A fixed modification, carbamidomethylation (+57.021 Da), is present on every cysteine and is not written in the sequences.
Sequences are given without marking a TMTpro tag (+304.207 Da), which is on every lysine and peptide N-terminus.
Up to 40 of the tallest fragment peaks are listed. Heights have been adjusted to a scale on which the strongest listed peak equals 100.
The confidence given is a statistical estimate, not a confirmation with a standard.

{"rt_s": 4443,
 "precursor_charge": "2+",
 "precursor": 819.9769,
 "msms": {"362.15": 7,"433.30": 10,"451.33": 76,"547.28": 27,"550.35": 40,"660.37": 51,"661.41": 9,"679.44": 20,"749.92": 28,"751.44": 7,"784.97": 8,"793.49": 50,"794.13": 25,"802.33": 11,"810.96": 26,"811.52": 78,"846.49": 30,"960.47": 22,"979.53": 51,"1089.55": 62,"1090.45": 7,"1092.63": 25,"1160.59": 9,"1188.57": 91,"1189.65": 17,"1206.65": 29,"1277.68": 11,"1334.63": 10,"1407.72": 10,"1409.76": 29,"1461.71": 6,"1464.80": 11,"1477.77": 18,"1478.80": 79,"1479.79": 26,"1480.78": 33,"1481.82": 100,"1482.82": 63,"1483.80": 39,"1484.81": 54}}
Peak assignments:
- b1, 362.15
- b2 or y1-18, 433.30
- y1, 451.33
- b3, 547.28
- y2, 550.35
- b4, 660.37
- y3, 679.44
- y4, 793.49
- precursor-18(2+), 810.96
- b5, 846.49
- b6, 960.47
- y5, 979.53
- b7, 1089.55
- b7+i, 1090.45
- y6, 1092.63
- a8, 1160.59
- b8, 1188.57
- y7, 1206.65
- y8, 1277.68
Possible peptides: {"GANLWNEVK": "near certain, 99%"}
Formula: C62[13C]14H121N15[15N]4O20
Monoisotopic mass: 1637.9386 Da
Mass error: +0.4 ppm
Share of listed intensity explained: 49%
Measured neutral mass: 1637.939 Da
Order taken from the database: none

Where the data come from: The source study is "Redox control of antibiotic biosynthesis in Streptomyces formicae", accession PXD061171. Biological source: Streptomyces formicae. Sample details: material: whole-cell biomass; medium: SFM agar; time: 5 days growth. The digest was prepared with trypsin. The spectra come from Orbitrap Eclipse, and fragmentation was by CID. Expect fragment mass errors of up to 0.5 m/z.